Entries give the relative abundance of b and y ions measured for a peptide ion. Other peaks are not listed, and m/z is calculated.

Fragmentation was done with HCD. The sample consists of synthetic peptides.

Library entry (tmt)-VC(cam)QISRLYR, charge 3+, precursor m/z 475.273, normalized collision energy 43
<pre>
- 175.12:100 y(1)
- 329.24:67 b(1)
- 338.18:21 y(2)
- 347.70:3 y(5)++
- 404.25:4 y(6)++
- 451.27:27 y(3)
- 468.27:6 y(7)++
- 487.28:13 b(6)++
- 489.27:59 b(2)
- 548.29:20 y(8)++
- 617.33:36 b(3)
- 694.40:4 y(5)
- 730.41:9 b(4)
</pre>

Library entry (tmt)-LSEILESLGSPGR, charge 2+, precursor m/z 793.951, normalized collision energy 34
<pre>
- 175.12:36 y(1)
- 329.19:39 y(3)
- 343.25:99 b(1)
- 416.23:12 y(4)
- 430.29:33 b(2)
- 473.25:26 y(5)
- 559.33:82 b(3)
- 586.33:16 y(6)
- 672.41:66 b(4)
- 673.36:79 y(7)
- 802.41:36 y(8)
- 914.54:66 b(6)
- 915.49:51 y(9)
- 1001.57:32 b(7)
- 1028.57:40 y(10)
- 1114.66:11 b(8)
- 1157.62:18 y(11)
- 1171.68:28 b(9)
- 1244.65:100 y(12)
- 1258.71:40 b(10)
- 1412.78:12 b(12)
</pre>

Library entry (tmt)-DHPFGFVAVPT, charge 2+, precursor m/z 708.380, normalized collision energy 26
<pre>
- 217.12:40 y(2)
- 316.19:2 y(3)
- 392.20:3 b(5)++
- 465.74:16 b(6)++
- 482.26:4 b(2)
- 515.27:34 b(7)++
- 550.79:100 b(8)++
- 600.32:25 b(9)++
- 726.38:1 b(4)
- 930.47:2 b(6)
- 1029.54:3 b(7)
- 1100.57:9 b(8)
- 1199.64:25 b(9)
</pre>

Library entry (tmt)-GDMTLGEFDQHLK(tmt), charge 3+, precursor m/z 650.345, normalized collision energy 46
<pre>
- 287.19:6 b(1)
- 313.71:12 y(3)++
- 376.28:100 y(1)
- 402.22:70 b(2)
- 489.36:80 y(2)
- 533.26:33 b(3)
- 626.42:12 y(3)
- 634.31:51 b(4)
- 747.39:13 b(5)
- 754.48:1 y(4)
- 804.41:22 b(6)
- 869.50:1 y(5)
- 933.45:13 b(7)
- 1080.52:1 b(8)
- 1195.55:5 b(9)
</pre>

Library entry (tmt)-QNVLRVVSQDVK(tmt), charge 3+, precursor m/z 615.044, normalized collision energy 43
<pre>
- 358.23:34 b(1)
- 376.28:75 y(1)
- 420.77:31 b(5)++
- 470.30:5 b(6)++
- 472.27:52 b(2)
- 475.34:100 y(2)
- 519.83:8 b(7)++
- 563.35:4 b(8)++
- 571.34:72 b(3)
- 580.35:3 y(8)++
- 590.37:28 y(3)
- 627.38:8 b(9)++
- 636.90:6 y(9)++
- 684.42:24 b(4)
- 684.89:65 b(10)++
- 686.43:6 y(10)++
- 718.43:10 y(4)
- 734.43:5 b(11)++
- 743.45:19 y(11)++
- 805.46:29 y(5)
- 840.53:2 b(5)
- 904.53:12 y(6)
- 939.59:2 b(6)
- 1003.60:6 y(7)
- 1038.66:2 b(7)
- 1368.78:8 b(10)
- 1467.85:2 b(11)
</pre>

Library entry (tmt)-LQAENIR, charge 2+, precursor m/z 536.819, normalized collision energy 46
<pre>
- 175.12:100 y(1)
- 288.20:14 y(2)
- 343.25:45 b(1)
- 402.25:27 y(3)
- 471.31:72 b(2)
- 531.29:6 y(4)
- 542.35:51 b(3)
- 602.33:12 y(5)
- 671.39:51 b(4)
- 730.38:15 y(6)
- 785.44:31 b(5)
</pre>

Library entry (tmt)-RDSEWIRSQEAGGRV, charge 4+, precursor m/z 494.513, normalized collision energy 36
<pre>
- 251.15:88 b(2)++
- 359.19:50 b(4)++
- 388.23:88 y(4)
- 391.55:25 b(7)+++
- 452.23:75 b(5)++
- 459.27:100 y(5)
- 463.24:12 y(12)+++
- 480.25:62 y(9)++
- 506.26:50 b(10)+++
- 508.77:38 b(6)++
- 529.94:25 b(11)+++
- 536.80:50 y(10)++
- 548.95:25 b(12)+++
- 567.96:50 b(13)+++
- 588.31:38 y(6)
- 629.84:75 y(11)++
- 630.34:88 b(8)++
- 694.36:12 y(12)++
- 737.87:50 y(13)++
- 803.40:12 y(8)
</pre>

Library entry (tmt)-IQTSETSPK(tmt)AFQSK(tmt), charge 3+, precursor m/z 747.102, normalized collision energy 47
<pre>
- 343.25:100 b(1)
- 376.28:33 y(1)
- 463.31:37 y(2)
- 471.31:58 b(2)
- 572.36:19 b(3)
- 591.37:16 y(3)
- 632.39:6 y(7)++
- 659.39:14 b(4)
- 675.91:2 y(8)++
- 715.92:3 b(9)++
- 738.43:16 y(4)
- 751.43:2 b(10)++
- 788.44:22 b(5)
- 809.47:11 y(5)
- 889.48:12 b(6)
- 932.51:4 b(13)++
- 976.51:6 b(7)
- 1263.78:2 y(7)
</pre>

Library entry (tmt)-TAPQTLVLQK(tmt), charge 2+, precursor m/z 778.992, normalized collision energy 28
<pre>
- 331.22:35 b(1)
- 376.28:32 y(1)
- 402.26:100 b(2)
- 504.33:28 y(2)
- 578.37:14 y(8)++
- 613.89:7 y(9)++
- 617.42:39 y(3)
- 627.37:11 b(4)
- 716.49:25 y(4)
- 728.41:11 b(5)
- 829.57:10 y(5)
- 841.50:20 b(6)
- 930.62:14 y(6)
- 940.57:24 b(7)
- 1053.65:17 b(8)
- 1058.68:5 y(7)
- 1155.73:71 y(8)
- 1181.71:10 b(9)
- 1226.77:22 y(9)
</pre>

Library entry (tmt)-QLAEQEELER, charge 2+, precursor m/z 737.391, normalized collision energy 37
<pre>
- 175.12:100 y(1)
- 304.16:9 y(2)
- 358.23:94 b(1)
- 417.25:38 y(3)
- 471.31:48 b(2)
- 542.35:54 b(3)
- 546.29:33 y(4)
- 671.39:58 b(4)
- 675.33:10 y(5)
- 799.45:37 b(5)
- 803.39:31 y(6)
- 928.49:44 b(6)
- 932.43:16 y(7)
- 1003.47:47 y(8)
- 1057.54:57 b(7)
- 1116.55:57 y(9)
- 1170.62:13 b(8)
- 1299.66:21 b(9)
</pre>